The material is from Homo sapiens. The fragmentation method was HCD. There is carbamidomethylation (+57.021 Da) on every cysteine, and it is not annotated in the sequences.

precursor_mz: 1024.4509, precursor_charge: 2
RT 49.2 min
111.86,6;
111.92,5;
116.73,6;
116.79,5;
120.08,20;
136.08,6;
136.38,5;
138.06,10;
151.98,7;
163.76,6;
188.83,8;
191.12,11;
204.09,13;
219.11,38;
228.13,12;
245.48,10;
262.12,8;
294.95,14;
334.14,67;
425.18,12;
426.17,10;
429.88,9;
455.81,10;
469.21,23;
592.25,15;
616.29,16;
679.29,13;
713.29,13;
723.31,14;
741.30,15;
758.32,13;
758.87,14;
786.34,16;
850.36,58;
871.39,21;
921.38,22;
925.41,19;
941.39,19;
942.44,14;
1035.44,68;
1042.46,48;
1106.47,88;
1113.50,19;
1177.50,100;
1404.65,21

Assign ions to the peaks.
120.08 = imm. F; 136.08 = imm. Y; 191.12 = a2; 219.11 = b2; 228.13 = internal NL; 262.12 = internal FN; 334.14 = b3; 426.17 = internal FDY; 592.25 = y5; 679.29 = y6; 741.30 = b6-NH3; 758.32 = b6; 850.36 = y8; 871.39 = b7; 921.38 = y9; 925.41 = b8-NH3; 942.44 = b8; 1035.44 = y10; 1042.46 = y11-CH4SO; 1106.47 = y11; 1113.50 = y12-CH4SO; 1177.50 = y12; 1404.65 = y14

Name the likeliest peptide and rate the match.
{"AFDYFNLAANAGNSHAM[+15.9949]AF": "99%"}

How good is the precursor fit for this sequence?
The computed m/z is 1024.4520; the error is therefore -1.1 ppm.